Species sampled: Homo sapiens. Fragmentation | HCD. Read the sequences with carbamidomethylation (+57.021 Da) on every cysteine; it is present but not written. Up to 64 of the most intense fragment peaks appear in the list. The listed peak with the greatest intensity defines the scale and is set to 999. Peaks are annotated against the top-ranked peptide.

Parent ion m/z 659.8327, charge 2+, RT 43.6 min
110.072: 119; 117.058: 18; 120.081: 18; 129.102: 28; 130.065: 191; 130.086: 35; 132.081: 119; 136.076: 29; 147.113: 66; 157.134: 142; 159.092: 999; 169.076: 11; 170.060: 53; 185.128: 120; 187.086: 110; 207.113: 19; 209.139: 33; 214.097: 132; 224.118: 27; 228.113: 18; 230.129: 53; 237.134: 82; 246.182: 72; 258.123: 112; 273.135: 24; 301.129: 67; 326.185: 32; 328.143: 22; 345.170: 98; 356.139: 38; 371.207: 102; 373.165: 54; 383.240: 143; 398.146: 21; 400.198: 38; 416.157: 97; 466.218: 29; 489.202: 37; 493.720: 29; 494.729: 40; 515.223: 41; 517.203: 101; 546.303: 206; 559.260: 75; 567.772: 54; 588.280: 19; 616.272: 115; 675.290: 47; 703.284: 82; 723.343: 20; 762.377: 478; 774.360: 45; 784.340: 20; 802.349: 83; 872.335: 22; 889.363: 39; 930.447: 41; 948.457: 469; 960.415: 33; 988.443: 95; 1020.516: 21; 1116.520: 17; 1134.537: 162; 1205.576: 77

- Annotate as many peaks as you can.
  y1 at 147.113, y2 at 246.182, y3 at 383.240, y4 at 546.303, y6 at 762.377, y7 at 948.457, y8 at 1134.537, y8++ at 567.772, y9 at 1205.576, b2 at 185.128, b3 at 371.207, y1-H2O at 129.102, y1-NH3 at 130.086, y7-H2O at 930.447, y7-NH3++ at 466.218, y8-H2O at 1116.520, y8-NH3++ at 559.260, a2 at 157.134, int(HV-CO) at 209.139, int(AW-CO) at 230.129, int(HV) at 237.134, int(AW) at 258.123, int(YH-CO) at 273.135, int(YH) at 301.129, int(WW-CO) at 345.170, int(WW) at 373.165, int(YHV) at 400.198, int(DYH) at 416.157, int(DYHV) at 515.223, int(TDYH) at 517.203, imm. H at 110.072, imm. Y at 136.076, imm. W at 159.092

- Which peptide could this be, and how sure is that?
  IAWWTDYHVK
Certainty: 0.99

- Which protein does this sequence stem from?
  Cell cycle control protein 50B (TMEM30B, Q3MIR4), residues 196 to 205.

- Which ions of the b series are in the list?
  b2 and b3.